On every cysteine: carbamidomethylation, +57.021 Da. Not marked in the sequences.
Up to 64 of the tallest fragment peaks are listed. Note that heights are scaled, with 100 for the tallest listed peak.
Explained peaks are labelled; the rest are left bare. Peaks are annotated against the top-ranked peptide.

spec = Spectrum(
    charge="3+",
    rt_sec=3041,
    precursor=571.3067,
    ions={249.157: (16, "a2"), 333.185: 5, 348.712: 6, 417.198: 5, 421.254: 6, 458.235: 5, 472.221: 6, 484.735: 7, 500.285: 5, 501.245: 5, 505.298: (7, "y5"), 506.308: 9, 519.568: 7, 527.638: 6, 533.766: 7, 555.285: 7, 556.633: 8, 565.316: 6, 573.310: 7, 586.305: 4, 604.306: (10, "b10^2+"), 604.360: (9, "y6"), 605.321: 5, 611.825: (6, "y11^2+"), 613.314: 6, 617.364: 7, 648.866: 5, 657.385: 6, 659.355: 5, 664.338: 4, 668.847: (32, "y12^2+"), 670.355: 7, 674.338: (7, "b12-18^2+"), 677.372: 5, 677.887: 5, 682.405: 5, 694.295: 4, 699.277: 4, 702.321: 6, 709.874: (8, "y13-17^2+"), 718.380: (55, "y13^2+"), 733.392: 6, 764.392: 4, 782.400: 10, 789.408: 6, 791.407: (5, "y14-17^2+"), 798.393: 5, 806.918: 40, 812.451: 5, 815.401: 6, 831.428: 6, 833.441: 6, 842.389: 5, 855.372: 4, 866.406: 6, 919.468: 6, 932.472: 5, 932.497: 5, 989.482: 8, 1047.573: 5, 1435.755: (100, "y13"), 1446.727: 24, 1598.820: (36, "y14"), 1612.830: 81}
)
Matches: {"LYVNREEGFVGTSLK": "99%"}
Elemental formula: C77H122N20O24 | Precursor mass error: +2.4 ppm | Bond coverage: 6 of 14 | Observed mass: 1710.898 Da | Residues whose order the peaks leave open: R5-F9, G11-K15

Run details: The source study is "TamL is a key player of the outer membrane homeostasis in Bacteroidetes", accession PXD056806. The specimen is from Flavobacterium johnsoniae. Sample details: medium: CYE medium. Digest: trypsin. Acquired on timsTOF Pro.